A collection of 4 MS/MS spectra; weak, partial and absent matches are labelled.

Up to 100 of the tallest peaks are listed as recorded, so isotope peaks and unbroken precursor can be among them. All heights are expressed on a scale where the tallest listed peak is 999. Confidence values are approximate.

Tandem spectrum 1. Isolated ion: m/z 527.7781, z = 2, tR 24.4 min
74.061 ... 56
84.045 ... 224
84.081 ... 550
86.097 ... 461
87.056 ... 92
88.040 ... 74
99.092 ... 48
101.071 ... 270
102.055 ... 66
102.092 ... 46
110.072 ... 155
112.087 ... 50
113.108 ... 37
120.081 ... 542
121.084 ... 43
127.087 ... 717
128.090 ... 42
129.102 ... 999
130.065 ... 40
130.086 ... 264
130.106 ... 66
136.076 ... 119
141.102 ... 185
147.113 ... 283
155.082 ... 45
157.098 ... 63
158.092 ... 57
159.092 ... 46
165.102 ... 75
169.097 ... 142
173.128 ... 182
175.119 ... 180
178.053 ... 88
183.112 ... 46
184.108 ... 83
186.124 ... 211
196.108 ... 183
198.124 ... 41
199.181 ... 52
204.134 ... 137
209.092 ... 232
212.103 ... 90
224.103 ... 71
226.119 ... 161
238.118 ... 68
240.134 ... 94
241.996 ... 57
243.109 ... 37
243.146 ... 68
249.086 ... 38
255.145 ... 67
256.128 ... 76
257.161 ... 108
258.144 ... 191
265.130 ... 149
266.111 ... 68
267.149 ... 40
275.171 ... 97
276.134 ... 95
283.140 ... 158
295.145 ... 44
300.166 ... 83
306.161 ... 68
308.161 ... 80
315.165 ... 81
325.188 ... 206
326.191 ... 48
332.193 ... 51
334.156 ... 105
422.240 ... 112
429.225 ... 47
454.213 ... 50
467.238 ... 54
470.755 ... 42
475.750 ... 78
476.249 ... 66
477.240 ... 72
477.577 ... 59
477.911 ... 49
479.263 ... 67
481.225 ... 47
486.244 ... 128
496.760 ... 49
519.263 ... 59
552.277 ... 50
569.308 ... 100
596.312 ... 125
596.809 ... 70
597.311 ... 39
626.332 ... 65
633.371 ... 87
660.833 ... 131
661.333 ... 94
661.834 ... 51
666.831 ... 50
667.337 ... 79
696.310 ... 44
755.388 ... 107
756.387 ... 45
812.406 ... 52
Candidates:
* NK[Carbamidomethyl]WFFQK, 0.60
* [Carbamidomethyl]-NKWFFQK, 0.15
Localization is not certain.
Marked peaks for the leading candidate:
- y1, 147.11
- y2, 275.17
- y3, 422.24
- y4, 569.31
- y5, 755.39
- y6(2+), 470.76
- b2, 300.17
- b3, 486.24
- y1-18, 129.10
- y1-17, 130.09
- y2-18, 257.16
- y2-17, 258.14
- y4-17, 552.28
- b2-17, 283.14
- a1, 87.06
- precursor-17(2+), 519.26
- internal WFF, 481.23
- immonium Q-17, 84.05
- immonium K-17, 84.08
- immonium Q, 101.07
- immonium F, 120.08
- immonium W, 159.09
- immonium F+i, 121.08
- y1-18+i, 130.11
- y5+i, 756.39

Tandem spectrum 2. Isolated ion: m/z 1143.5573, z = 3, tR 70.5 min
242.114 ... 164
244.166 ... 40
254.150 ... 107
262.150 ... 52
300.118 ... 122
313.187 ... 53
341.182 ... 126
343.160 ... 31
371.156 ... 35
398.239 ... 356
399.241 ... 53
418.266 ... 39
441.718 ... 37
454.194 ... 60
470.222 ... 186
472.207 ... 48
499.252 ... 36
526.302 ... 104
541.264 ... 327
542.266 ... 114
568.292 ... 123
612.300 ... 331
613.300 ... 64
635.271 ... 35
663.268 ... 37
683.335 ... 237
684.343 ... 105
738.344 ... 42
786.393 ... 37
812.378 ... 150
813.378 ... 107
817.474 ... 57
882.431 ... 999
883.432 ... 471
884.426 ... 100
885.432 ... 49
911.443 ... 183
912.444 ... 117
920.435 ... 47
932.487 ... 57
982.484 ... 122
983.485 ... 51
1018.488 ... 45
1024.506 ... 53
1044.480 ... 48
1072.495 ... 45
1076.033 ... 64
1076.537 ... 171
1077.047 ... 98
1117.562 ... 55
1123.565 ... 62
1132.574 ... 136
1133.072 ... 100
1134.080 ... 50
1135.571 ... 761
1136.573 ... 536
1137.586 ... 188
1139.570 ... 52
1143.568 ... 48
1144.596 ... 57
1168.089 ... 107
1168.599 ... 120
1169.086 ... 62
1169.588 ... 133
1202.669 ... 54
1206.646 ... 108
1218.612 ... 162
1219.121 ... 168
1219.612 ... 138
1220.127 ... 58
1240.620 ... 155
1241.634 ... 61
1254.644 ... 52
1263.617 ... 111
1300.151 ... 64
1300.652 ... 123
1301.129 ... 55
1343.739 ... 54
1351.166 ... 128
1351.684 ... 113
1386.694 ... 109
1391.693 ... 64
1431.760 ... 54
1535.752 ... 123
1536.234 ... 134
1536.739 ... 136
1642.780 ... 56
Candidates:
* DLEPSDATYTALFNVC[Carbamidomethyl]AESPWKDSALQSALK via the M+1 peak, 0.90
Molecular formula: C151H231N37O52S
Intensity explained: 16%
Stretches of unproven order: D1-E3, P4-T8, F13-S19, P20-K22, S24-Q27, S28-K31
Marked peaks:
- y4, 418.27
- y8, 817.47
- y9, 932.49
- y12, 1343.74
- y19(2+), 1076.03
- y20(2+), 1132.57
- y21(2+), 1168.09
- y22(2+), 1218.61
- y23(2+), 1300.15
- y28(2+), 1535.75
- y20-18(2+), 1123.57
- y19(2+)+i, 1076.54
- y19(2+)+2i, 1077.05
- y20(2+)+i, 1133.07
- y21(2+)+i, 1168.60
- y22(2+)+i, 1219.12
- y23(2+)+i, 1300.65

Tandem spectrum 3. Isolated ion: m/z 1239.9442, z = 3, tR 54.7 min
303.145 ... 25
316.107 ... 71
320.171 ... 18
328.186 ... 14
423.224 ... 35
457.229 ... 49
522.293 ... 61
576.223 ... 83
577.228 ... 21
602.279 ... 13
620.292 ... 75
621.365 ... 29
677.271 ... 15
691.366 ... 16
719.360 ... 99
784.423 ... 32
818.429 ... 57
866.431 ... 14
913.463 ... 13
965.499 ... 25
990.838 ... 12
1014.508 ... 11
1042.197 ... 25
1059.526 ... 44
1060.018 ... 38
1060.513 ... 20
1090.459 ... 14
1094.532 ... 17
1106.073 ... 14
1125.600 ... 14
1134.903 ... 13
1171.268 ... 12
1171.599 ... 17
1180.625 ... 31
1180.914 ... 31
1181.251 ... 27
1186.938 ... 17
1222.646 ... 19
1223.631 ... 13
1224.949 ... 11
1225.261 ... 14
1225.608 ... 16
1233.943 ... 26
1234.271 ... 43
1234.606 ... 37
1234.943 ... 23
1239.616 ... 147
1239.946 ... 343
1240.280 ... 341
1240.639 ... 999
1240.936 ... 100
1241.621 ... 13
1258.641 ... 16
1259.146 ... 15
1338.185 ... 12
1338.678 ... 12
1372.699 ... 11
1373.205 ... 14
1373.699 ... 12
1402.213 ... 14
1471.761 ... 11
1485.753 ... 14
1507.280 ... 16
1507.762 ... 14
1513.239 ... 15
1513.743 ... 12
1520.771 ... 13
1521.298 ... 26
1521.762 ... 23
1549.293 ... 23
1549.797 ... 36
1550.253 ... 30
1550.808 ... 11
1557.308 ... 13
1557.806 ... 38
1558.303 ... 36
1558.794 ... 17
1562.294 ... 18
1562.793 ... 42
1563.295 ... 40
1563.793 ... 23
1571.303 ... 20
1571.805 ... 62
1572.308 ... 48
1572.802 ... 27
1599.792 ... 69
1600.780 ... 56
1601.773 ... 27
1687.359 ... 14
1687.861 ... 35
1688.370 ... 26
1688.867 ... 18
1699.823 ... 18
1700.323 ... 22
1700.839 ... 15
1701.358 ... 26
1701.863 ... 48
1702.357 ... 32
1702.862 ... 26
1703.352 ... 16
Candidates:
* YRPLYPFSLPYSDFPRPLPHATQGPAATPYHC[Carbamidomethyl] via the M+1 peak, 0.90
Molecular formula: C175H246N44O45S
Intensity explained: 37%
Stretches of unproven order: Y1-R2, P3-D13, F14-H20, A21-Q23, G24-A27, P29-Y30, H31-C32
Marked peaks:
- y2, 316.11
- y4, 576.22
- y5, 677.27
- y19(2+), 1059.53
- b2, 320.17
- b13, 1599.79
- b20(2+), 1222.65
- b23(2+), 1372.70
- b27(2+), 1520.77
- b28(2+), 1571.30
- b2-17, 303.15
- b15-18(2+), 913.46
- b28-18(2+), 1562.29
- b28-17(2+), 1562.79
- precursor-17(3+), 1233.94
- precursor(3+), 1239.62
- y4+i, 577.23
- precursor-17(3+)+i, 1234.27
- precursor-17(3+)+2i, 1234.61
- precursor-17(3+)+3i, 1234.94
- precursor(3+)+i, 1239.95
- precursor(3+)+2i, 1240.28
- b23(2+)+i, 1373.21
- b23(2+)+2i, 1373.70
- b28-17(2+)+i, 1563.30
- b28-17(2+)+2i, 1563.79
- b28(2+)+i, 1571.81
- b28(2+)+2i, 1572.31
- b28(2+)+3i, 1572.80

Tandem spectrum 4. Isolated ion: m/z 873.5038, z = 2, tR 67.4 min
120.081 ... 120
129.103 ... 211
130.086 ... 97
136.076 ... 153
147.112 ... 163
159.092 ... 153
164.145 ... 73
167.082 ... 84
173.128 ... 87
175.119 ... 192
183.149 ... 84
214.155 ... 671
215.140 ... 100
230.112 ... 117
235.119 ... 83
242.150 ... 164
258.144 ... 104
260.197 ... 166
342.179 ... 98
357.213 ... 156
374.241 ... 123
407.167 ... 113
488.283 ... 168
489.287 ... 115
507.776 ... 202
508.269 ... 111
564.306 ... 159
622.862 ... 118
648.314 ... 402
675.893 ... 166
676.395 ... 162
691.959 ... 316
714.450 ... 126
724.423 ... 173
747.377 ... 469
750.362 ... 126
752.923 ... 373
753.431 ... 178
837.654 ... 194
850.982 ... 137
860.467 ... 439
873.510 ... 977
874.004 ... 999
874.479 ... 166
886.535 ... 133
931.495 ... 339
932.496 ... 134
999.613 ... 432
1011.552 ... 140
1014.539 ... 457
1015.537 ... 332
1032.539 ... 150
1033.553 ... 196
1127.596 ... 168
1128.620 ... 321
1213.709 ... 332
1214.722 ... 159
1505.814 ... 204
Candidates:
* [Carbamidomethyl]-AIGPHDVLATLLNNLK, 0.70
Marked peaks:
- y1, 147.11
- y2, 260.20
- y3, 374.24
- y4, 488.28
- y6, 714.45
- y8, 886.54
- y9, 999.61
- y11, 1213.71
- y12(2+), 675.89
- y13(2+), 724.42
- y14(2+), 752.92
- b2, 242.15
- b6, 648.31
- b7, 747.38
- b8, 860.47
- b9, 931.50
- b10, 1032.54
- y1-18, 129.10
- y1-17, 130.09
- y3-17, 357.21
- b10-18, 1014.54
- b10-18(2+), 507.78
- b11-18(2+), 564.31
- a2, 214.16
- internal TL, 215.14
- internal PH, 235.12
- internal LNN, 342.18
- internal GPHD, 407.17
- y4+i, 489.29
- y12(2+)+i, 676.40
- y14(2+)+i, 753.43
- b9+i, 932.50
- b10-18+i, 1015.54
- y11+i, 1214.72

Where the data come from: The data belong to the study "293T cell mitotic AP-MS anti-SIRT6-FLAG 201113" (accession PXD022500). The material is from Homo sapiens. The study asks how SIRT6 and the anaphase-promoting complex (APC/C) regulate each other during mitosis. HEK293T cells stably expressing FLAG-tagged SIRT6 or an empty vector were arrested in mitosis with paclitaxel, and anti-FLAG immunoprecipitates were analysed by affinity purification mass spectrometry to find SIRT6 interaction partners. Conditions of this sample: strain: HEK293T; material: cells; treatment: paclitaxel (mitotic arrest); time: mitosis; medium: DMEM with 10% fetal bovine serum; extract: anti-FLAG immunoprecipitation, in-gel digest. Digestion enzyme: trypsin. Acquisition details: instrument Q Exactive HF, fragmentation HCD.